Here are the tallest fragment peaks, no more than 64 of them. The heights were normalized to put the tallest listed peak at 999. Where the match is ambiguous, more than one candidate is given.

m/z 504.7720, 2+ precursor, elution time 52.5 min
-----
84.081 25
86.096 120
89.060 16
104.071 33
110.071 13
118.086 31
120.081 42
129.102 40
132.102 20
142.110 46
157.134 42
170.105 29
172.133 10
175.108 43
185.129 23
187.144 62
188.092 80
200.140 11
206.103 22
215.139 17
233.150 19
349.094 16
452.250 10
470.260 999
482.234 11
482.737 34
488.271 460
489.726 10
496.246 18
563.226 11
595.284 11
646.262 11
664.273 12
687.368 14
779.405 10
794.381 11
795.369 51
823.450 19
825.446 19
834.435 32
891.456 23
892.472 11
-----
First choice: KLNTETFGV (strong)
PTMs: none; Calculated monoisotopic mass: 1007.5288 Da; Share of listed intensity explained: 13%; Backbone bonds with an ion: 3 of 8; Source protein: Protein LSM14 homolog B (LSM14B, Q9BX40); Position in protein: 340-348; Taxon: Homo sapiens
Matched peaks:
84.081 → Imm-K-NH3
86.096 → Imm-L/I
118.086 → y_1
120.081 → Imm-F
175.108 → y_2
687.368 → b_6
834.435 → b_7
891.456 → b_8

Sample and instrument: Sample organism: Homo sapiens. Experimental condition: run type: fraction series; strain: SK-N-MC expressing HLA-A*02:01; material: cells; health: Ewing sarcoma; treatment: interferon gamma; dose: 100 IU/mL; time: 24 h; extract: HLA class I peptides (bb7.2 immunoprecipitation); fraction: 9. Enzyme: none (no digestion step). MS2 spectra: HCD, acquired on Orbitrap Fusion.